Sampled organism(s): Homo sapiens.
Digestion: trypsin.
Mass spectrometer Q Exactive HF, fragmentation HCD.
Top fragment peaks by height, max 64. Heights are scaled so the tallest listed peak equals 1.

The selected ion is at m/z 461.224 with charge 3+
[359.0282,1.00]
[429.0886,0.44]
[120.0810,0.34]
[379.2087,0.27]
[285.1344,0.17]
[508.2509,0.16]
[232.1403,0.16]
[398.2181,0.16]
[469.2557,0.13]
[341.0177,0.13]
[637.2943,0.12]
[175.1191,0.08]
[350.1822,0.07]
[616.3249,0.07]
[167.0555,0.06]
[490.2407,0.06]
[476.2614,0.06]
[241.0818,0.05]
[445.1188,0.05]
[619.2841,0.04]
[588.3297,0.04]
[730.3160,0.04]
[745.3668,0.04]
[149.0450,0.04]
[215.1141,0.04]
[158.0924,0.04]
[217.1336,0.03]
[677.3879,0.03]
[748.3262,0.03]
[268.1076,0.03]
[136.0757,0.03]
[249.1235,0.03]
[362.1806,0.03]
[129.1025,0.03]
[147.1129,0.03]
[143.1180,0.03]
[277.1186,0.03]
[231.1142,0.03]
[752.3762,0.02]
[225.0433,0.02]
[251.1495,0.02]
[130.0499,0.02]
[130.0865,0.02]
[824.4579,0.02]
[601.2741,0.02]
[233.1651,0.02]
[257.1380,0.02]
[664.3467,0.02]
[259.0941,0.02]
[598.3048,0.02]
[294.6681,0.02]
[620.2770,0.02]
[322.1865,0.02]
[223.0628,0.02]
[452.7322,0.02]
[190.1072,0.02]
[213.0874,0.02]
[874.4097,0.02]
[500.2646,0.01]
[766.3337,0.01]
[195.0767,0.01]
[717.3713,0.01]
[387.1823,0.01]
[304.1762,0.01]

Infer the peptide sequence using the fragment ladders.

For the precursor at m/z 461.224 in charge state 3+, the neutral mass is 1380.650 Da.

Starting from water plus a proton (19.018), the y series reads from the C-terminus:
y1 175.1191: +156.1013 = R
y2 232.1403: +57.0212 = G
y3 379.2087: +147.0684 = F
y4 508.2509: +129.0422 = E
y5 637.2943: +129.0434 = E
y6 766.3337: +129.0394 = E
From the last y ion up to MH+: 615.32 = a gap, left open

From the N-terminus, the b series, with one proton (1.007) as its origin:
b2 285.1344: +284.1271 = a gap, perhaps F + H
b3 398.2181: +113.0837 = L/I
b4 469.2557: +71.0376 = A
b5 616.3249: +147.0692 = F
b6 745.3668: +129.0419 = E
b7 874.4097: +129.0429 = E

The steps fix <gap 284.1271>LAFEEEFGR, where a mass stands for residues that they leave open. Any L could be I.

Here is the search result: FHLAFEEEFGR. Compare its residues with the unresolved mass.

284.1271 = FH (calculated 284.127)
Calculated mass 1380.646 Da; observed 1380.650 Da.

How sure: very strong
Explained peaks: 120.0810 -> F immonium, 379.2087 -> y3, 285.1344 -> b2, 508.2509 -> y4, 232.1403 -> y2, 398.2181 -> b3, 469.2557 -> b4, 637.2943 -> y5, 175.1191 -> y1, 616.3249 -> b5, 490.2407 -> y4-H2O, 241.0818 -> internal EE-H2O, 619.2841 -> y5-H2O, 588.3297 -> a5, 745.3668 -> b6, 215.1141 -> y2-NH3, 158.0924 -> y1-NH3, 748.3262 -> y6-H2O, 249.1235 -> internal FE-CO, 362.1806 -> y3-NH3, 277.1186 -> internal FE, 251.1495 -> internal HL, 257.1380 -> a2, 259.0941 -> internal EE, 322.1865 -> internal HLA, 190.1072 -> y3++, 874.4097 -> b7, 766.3337 -> y6, 717.3713 -> a6